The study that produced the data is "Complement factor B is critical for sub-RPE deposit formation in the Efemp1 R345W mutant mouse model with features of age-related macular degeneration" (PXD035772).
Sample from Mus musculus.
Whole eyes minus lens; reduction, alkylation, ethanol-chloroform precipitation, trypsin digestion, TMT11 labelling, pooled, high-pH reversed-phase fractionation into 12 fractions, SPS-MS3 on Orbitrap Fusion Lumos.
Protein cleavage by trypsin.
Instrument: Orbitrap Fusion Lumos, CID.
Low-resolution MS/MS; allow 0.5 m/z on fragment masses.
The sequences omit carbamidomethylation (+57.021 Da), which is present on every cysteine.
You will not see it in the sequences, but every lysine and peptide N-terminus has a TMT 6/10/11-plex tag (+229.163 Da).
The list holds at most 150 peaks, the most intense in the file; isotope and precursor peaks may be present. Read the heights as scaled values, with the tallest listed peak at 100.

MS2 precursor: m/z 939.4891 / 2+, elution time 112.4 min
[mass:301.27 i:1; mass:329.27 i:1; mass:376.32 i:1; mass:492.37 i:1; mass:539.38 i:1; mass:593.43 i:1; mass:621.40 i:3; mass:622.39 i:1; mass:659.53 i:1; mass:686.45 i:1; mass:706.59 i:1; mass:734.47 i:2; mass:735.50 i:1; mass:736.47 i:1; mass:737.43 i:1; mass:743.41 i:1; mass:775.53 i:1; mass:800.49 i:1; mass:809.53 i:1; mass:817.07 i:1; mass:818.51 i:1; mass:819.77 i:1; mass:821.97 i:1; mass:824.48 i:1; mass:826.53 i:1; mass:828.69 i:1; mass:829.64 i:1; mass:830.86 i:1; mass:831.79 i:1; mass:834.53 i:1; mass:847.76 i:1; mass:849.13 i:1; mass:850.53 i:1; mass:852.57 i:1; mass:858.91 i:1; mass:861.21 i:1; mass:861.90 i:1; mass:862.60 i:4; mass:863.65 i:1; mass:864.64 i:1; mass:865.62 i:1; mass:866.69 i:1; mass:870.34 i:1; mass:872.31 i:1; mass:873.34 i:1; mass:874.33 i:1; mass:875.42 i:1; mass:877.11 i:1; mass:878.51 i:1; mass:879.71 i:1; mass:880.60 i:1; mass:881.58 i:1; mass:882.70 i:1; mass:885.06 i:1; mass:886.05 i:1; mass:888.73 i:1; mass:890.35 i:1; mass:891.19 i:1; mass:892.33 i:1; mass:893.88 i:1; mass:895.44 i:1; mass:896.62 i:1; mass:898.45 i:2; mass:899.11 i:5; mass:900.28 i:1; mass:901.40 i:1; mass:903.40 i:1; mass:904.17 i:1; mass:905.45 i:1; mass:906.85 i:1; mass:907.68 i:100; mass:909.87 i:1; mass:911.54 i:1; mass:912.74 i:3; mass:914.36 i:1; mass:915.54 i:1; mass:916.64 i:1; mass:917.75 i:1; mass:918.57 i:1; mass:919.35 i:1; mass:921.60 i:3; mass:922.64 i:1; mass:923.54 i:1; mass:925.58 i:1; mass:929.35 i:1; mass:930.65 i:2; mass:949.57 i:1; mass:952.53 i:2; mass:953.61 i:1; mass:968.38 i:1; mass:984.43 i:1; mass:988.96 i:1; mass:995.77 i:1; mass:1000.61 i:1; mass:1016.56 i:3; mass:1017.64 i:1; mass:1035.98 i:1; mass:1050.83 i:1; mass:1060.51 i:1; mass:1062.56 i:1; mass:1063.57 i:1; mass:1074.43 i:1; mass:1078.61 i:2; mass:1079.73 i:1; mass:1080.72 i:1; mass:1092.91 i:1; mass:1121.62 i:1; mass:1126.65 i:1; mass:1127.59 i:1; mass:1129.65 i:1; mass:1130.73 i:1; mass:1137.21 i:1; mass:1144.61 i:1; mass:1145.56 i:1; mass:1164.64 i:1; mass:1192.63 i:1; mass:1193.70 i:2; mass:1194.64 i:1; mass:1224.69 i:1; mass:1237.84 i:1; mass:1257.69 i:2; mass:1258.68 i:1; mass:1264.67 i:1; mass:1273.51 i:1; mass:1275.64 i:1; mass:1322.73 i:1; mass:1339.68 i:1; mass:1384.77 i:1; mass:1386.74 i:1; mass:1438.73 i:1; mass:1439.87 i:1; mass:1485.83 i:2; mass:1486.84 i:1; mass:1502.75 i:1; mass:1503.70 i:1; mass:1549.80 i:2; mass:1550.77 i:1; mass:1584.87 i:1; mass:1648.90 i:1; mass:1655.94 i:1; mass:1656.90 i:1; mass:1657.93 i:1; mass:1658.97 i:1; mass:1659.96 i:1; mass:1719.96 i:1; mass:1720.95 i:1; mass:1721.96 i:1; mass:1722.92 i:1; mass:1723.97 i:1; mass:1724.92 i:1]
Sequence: VYELQSENM[Oxidation]YK (99%)
Modified residues: oxidation on M9; Monoisotopic mass: 1876.9646 Da; Precursor mass error: -0.5 ppm; Matched intensity: 14%; Bond coverage: 5 of 10; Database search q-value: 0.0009; Taxon: Mus musculus; Order not shown by the fragments: Y2-E3, S6-E7, N8-K11
Marked peaks: {"621.40": "b(3)", "622.39": "b(3) iso1", "734.47": "b(4)", "735.50": "b(4) iso1", "862.60": "b(5)", "863.65": "b(5) iso1", "921.60": "a(6)", "930.65": "p-H2O++", "1016.56": "y(6)", "1017.64": "y(6) iso1", "1078.61": "b(7)", "1079.73": "b(7) iso1", "1257.69": "y(8)", "1258.68": "y(8) iso1", "1485.83": "b(10)-NH3", "1486.84": "b(10)-NH3 iso1", "1549.80": "y(10)", "1550.77": "y(10) iso1"}